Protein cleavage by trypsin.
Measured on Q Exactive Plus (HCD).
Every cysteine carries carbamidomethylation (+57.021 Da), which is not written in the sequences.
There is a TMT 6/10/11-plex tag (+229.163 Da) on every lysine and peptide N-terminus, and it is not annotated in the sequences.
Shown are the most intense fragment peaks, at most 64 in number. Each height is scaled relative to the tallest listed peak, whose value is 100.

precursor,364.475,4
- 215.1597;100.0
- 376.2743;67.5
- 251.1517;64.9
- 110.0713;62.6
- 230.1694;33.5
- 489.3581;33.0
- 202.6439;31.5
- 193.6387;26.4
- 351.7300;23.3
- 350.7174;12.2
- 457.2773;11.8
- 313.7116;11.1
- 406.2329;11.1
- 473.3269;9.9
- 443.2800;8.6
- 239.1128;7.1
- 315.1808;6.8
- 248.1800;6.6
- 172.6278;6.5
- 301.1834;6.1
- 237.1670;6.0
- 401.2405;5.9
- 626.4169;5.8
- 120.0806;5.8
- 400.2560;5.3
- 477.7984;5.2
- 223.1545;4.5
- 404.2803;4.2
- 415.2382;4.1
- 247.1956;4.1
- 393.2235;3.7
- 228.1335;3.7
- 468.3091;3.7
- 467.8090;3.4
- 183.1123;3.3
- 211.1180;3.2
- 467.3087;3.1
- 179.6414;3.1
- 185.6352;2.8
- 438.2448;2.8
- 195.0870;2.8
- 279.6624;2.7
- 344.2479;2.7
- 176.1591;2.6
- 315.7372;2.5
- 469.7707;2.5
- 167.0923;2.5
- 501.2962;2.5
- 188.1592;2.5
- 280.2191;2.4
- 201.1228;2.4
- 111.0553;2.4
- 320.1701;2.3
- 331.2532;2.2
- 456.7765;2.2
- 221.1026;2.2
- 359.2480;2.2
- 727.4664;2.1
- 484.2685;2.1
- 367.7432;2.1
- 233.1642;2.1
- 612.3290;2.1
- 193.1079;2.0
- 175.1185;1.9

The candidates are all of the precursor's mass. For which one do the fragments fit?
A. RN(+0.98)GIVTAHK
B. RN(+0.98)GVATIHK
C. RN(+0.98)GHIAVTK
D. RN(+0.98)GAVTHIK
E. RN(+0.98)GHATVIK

Choice D (RN(+0.98)GAVTHIK). Matched b and y ions: 6 for A, 10 for B, 6 for C, 12 for D and 7 for E.

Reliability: confident, 99%
Peak assignments: imm H 110.0713; internal VT-H2O 183.1123; b1++ 193.6387; internal VT 201.1228; internal TH-CO 211.1180; internal TH-H2O 221.1026; internal GAV 228.1335; cleaved tag 230.1694; internal TH 239.1128; b2++ 251.1517; b3++ 279.6624; y3++ 313.7116; b4++ 315.1808; y1-NH3+ 359.2480; y1+ 376.2743; b6-H2O++ 406.2329; b6++ 415.2382; y7++ 477.7984; b2-NH3+ 484.2685; y2+ 489.3581; b2+ 501.2962; b4-NH3+ 612.3290; y3+ 626.4169; y4+ 727.4664